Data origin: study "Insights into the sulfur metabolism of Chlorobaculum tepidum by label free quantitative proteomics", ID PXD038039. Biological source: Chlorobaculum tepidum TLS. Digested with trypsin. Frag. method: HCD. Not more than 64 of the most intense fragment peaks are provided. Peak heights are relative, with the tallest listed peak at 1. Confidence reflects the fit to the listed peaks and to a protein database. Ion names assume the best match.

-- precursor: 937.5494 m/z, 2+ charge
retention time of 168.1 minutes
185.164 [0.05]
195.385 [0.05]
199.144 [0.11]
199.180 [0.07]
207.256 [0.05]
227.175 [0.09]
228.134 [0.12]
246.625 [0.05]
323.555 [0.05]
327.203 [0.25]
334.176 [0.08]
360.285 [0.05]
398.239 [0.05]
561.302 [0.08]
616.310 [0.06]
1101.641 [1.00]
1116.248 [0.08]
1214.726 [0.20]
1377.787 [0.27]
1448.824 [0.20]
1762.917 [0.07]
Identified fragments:
ion	m/z
y10	1101.641
y11 +L	1214.726
y12 +Y	1377.787
y13 +A	1448.824
b2 +VV	199.144
b3 +Q	327.203
int VQ	228.134
int VAY	334.176
int VQVA	398.239
int PTFGNV	616.310
Possible sequences:
#1 VVQVAYLPTFGNVVIVR	strong
Modifications: none | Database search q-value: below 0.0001 | Species: Chlorobaculum tepidum | Order not fixed by the main ion series: P8-R17